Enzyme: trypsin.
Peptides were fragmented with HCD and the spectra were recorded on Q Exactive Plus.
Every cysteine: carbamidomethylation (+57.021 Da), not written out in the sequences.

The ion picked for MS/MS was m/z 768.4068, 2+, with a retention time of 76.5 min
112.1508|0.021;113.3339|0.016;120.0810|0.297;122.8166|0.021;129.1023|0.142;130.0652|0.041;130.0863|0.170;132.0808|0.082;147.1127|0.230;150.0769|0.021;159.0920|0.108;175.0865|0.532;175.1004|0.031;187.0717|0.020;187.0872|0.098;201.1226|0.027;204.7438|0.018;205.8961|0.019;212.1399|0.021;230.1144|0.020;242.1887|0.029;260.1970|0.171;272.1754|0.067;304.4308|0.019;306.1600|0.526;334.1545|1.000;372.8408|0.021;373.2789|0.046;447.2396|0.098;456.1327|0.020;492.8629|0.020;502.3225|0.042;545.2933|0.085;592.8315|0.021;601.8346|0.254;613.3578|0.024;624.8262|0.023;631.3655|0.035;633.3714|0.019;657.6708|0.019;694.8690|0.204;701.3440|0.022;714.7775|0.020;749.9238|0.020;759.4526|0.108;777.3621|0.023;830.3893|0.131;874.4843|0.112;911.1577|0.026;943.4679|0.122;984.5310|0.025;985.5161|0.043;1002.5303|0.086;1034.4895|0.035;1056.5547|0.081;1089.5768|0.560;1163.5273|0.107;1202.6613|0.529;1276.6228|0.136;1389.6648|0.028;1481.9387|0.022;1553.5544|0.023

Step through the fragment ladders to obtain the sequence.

A precursor at m/z 768.4068 with charge 2+ means a neutral mass of 1534.799 Da.

The y ions, taken from the C-terminus, build up from water plus a proton (19.018):
y1 147.1127: +128.0949 = K
y2 260.1970: +113.0843 = L/I
y3 373.2789: +113.0819 = L/I
y4 502.3225: +129.0436 = E
y5 631.3655: +129.0430 = E
y6 759.4526: +128.0871 = K
y7 874.4843: +115.0317 = D
y8 1002.5303: +128.0460 = Q
y9 1089.5768: +87.0465 = S
y10 1202.6613: +113.0845 = L/I
Difference between MH+ and the last y ion: 333.15 = maybe F + W; order not shown

b series, reading in from the N-terminus, initial value a proton (1.007):
b2 334.1545: +333.1472 = maybe F + W; order not shown
b3 447.2396: +113.0851 = L/I
b? 777.3621: +330.1225 = unidentified residues
b? 1034.4895: +257.1274 = maybe A + W, or E + K; order not shown
b? 1163.5273: +129.0378 = E
b? 1276.6228: +113.0955 = L/I
Last b ion to MH+ minus water: 241.17 = maybe K + L/I; order not shown

From these steps alone: (333.1472 Da)LSQDKEELLK. L = Leu or Ile.

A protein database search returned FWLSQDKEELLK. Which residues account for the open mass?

333.1472 = FW (calculated 333.148)
Whole peptide: calculated 1534.803 Da, measured 1534.799.

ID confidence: 0.99
Labelled peaks: b2 334.1545, y9 1089.5768, y10 1202.6613, a2 306.1600, Imm-F 120.0810, y10^2 601.8346, y1 147.1127, y11^2 694.8690, y2 260.1970, y1-NH3 130.0863, y1-H2O 129.1023, b10 1276.6228, y7 874.4843, y6 759.4526, Imm-W 159.0920, b9 1163.5273, b3 447.2396, y8 1002.5303, y9^2 545.2933, y3 373.2789, y8-NH3 985.5161, y4 502.3225, y5 631.3655, b8 1034.4895, internal LS 201.1226, y8-H2O 984.5310, y5-H2O 613.3578, b6 777.3621, y10-H2O^2 592.8315